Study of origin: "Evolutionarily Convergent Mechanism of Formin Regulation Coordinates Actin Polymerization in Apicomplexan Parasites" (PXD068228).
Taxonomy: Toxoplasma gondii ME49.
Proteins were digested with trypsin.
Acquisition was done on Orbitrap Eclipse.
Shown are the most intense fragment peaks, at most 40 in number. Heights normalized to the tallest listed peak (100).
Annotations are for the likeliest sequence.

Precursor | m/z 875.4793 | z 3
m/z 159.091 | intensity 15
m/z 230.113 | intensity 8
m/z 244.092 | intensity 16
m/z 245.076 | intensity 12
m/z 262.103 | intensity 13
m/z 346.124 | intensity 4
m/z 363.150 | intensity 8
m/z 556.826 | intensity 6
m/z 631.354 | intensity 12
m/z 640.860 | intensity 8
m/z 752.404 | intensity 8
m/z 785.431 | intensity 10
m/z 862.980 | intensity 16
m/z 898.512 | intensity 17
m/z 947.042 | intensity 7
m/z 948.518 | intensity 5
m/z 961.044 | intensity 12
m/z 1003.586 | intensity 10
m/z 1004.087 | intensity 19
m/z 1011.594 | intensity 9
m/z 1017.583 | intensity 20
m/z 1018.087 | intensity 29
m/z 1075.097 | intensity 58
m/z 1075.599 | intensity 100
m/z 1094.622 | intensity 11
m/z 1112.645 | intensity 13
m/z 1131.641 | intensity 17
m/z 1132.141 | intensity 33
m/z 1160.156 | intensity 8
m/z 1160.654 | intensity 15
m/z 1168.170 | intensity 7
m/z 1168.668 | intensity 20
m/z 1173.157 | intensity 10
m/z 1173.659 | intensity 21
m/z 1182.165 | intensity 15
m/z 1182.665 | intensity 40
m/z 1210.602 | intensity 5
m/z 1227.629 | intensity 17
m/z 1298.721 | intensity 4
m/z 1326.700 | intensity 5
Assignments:
  262.103 y2 +QD
  363.150 y3 +T
  1227.629 y11
  1326.700 y12 +V
  631.354 b5
  785.431 b7 +PG
  898.512 b8 +I
  1011.594 b9 +I
  1112.645 b10 +T
  556.826 b10^2+
  1298.721 b11 +W
  862.980 b15^2+
  961.044 b17^2+ +PV
  1017.583 b18^2+ +I
  1075.097 b19^2+ +D
  1131.641 b20^2+ +L
  1182.165 b21^2+ +T
  244.092 y2-H2O
  245.076 y2-NH3
  346.124 y3-NH3
  1210.602 y11-NH3
  640.860 b11-H2O^2+
  1173.157 b21-H2O^2+
  1173.659 b21-NH3^2+
  230.113 int TQ
  159.091 imm. W
  1018.087 b18^2+ M+1
  1075.599 b19^2+ M+1
  1132.141 b20^2+ M+1
  1182.665 b21^2+ M+1
Call: RTPLYPGIITWVGNRPVIDLTQD (confidence 0.99)
Mods: none; Chemical formula: C120H190N32O34; Share of listed intensity explained: 83%; Bond coverage: 13 of 22; Taxon: Toxoplasma gondii; Measured neutral mass: 2623.416 Da; Order taken from the database: R1-Y5, P6-G7, G13-R15, P16-V17, Q22-D23